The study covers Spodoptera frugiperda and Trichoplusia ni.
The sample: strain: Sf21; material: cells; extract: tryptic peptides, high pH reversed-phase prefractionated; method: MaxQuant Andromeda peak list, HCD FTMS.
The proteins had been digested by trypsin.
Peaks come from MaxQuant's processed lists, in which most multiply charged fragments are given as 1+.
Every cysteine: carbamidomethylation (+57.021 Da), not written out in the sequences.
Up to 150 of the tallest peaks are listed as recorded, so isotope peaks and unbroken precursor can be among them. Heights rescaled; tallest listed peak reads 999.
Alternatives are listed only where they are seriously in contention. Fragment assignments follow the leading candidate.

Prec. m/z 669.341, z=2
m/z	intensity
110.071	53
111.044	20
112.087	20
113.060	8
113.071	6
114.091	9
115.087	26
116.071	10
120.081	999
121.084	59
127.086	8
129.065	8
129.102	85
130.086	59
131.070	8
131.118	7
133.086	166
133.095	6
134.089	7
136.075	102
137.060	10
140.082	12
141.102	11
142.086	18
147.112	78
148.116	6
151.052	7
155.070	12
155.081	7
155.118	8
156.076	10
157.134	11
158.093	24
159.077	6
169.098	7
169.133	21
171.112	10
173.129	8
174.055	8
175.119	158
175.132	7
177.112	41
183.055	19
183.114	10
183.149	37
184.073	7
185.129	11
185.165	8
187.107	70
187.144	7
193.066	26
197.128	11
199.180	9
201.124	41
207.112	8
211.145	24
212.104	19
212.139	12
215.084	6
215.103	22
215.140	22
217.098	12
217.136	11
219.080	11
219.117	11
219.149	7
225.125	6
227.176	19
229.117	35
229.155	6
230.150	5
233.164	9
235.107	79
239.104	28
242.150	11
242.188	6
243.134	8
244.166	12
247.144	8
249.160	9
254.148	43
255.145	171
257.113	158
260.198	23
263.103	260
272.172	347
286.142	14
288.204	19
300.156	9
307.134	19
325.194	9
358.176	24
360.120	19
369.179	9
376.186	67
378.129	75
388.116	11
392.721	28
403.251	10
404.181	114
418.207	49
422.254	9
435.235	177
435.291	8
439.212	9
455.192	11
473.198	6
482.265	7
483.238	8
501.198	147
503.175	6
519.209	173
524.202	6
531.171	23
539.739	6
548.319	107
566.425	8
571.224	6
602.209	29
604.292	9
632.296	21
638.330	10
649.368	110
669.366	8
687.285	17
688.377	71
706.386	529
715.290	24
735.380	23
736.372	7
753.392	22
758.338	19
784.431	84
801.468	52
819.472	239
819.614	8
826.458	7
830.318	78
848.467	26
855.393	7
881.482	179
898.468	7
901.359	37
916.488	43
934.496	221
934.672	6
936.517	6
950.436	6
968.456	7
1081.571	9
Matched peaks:
112.087,imm. R-NH3
114.091,a1
120.081,imm. F
121.084,imm. F M+1
136.075,imm. Y
142.086,b1
158.093,y1-NH3
159.077,internal GT
171.112,internal LG
175.119,y1
187.144,internal TL-CO
197.128,internal TL-H2O
215.140,internal TL
229.117,a2
235.107,internal DF-CO
239.104,b2-H2O
255.145,y2-NH3
257.113,b2
263.103,internal DF
272.172,y2
376.186,a3
378.129,internal DFD
404.181,b3
418.207,y3-NH3
435.235,y3
501.198,b4-H2O
519.209,b4
548.319,y4
632.296,b5
649.368,y5
688.377,y6-H2O
706.386,y6
801.468,y7-H2O
819.472,y7
916.488,y8-H2O
934.496,y8
1081.571,y9
Shortlist:
#1 [Formyl]-LDFDLGTLYPR	90%
PTMs: formylation on the N-terminus
Calculated mass: 1336.6663 Da
Backbone bonds with an ion: 10 of 10
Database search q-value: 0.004
Measured neutral mass: 1336.667 Da
Stretches of unproven order: none